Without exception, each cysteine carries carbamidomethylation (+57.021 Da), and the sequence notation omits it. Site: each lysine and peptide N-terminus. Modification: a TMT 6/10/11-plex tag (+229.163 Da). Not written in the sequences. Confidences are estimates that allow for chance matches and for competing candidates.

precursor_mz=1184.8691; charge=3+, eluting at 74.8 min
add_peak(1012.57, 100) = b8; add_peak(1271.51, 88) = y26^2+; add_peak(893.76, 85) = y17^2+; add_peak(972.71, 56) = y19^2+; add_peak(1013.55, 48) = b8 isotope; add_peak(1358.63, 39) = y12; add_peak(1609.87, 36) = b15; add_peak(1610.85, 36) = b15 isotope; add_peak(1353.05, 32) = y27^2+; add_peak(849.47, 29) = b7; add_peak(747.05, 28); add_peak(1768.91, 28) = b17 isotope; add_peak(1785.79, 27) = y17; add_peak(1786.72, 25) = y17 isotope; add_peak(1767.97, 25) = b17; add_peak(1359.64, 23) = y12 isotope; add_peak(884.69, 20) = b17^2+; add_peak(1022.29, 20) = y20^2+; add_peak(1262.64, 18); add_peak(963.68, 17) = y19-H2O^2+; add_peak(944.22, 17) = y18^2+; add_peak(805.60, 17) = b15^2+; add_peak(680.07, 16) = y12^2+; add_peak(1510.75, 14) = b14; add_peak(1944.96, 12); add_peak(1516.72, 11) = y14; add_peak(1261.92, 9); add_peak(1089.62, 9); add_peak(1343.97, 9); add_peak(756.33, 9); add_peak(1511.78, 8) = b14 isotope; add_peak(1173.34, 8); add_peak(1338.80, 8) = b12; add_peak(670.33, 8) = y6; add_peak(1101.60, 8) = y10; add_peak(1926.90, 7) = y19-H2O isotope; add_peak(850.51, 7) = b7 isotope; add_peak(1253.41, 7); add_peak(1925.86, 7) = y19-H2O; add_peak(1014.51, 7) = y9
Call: SSSDTAAYPAGTTAVGTPGN[+0.9840]GTPCSQDTSFSSSR - 0.85
PTMs: deamidation on N20
Calculated monoisotopic mass: 3551.5797 Da
Precursor error: +1.6 ppm
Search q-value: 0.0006
Measured neutral mass: 3551.585 Da
Order not fixed by the main ion series: S1-A7, P9-T12, T13-A14, P18-N20, G21-T22, P23-C24, Q26-T28, S29-R34

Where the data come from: The origin of the sample is Homo sapiens. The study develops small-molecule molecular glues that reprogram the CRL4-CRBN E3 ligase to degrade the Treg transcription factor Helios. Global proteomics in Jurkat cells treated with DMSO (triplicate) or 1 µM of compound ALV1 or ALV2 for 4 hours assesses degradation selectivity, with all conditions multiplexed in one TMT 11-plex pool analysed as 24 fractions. Experimental condition: run type: fraction series; strain: Jurkat; material: cells; health: T-cell acute lymphoblastic leukemia cell line; time: 4 hours; tmt channels: vehicle (DMSO) x3, ALV1 1 µM, ALV2 1 µM; fraction: 20. Enzyme used for proteolysis: trypsin. Instrument used: Orbitrap Fusion Lumos. Fragmentation used: CID. Fragment m/z values are accurate only to about 0.5.